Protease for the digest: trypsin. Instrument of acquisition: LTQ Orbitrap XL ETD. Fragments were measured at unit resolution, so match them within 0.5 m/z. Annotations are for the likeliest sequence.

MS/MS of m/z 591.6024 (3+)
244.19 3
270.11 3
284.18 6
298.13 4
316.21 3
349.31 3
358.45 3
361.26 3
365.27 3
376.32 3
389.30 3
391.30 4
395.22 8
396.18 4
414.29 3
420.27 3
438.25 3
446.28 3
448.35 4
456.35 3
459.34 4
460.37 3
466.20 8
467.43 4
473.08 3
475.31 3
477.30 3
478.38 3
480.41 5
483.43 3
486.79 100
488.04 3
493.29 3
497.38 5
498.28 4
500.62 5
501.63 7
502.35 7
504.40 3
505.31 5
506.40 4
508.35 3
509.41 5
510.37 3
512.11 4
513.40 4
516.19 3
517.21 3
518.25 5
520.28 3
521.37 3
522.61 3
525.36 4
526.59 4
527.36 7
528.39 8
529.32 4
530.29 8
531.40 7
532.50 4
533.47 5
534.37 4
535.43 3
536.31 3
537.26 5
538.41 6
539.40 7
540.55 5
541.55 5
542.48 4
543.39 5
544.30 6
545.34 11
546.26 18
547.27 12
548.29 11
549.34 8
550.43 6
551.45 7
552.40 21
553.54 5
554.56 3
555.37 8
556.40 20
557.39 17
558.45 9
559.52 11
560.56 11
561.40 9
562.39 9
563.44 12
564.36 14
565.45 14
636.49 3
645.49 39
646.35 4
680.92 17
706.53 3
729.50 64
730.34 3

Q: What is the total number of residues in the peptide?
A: The peptide is 19 residues long.

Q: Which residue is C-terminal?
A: K = lysine.

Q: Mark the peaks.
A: 459.34 is y4+, 530.29 is y5+ +A, 552.40 is y12++, 680.92 is y15++ +ADA, 729.50 is y16++ +P, 486.79 is y16+++, 466.20 is b5-H2O+, 645.49 is y6+ or y14++

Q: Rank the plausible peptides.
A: EGEPADATGGGDADAPSKK, secure

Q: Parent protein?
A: Uncharacterized protein (C4B63_4g515, A0A2V2VY74), residues 178 to 196.

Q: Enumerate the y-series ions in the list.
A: y4, y5, y12, y15 and y16.

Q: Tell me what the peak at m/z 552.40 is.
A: The ion y12++ accounts for m/z 552.40: the last 12 residues (TGGGDADAPSKK), charge 2+.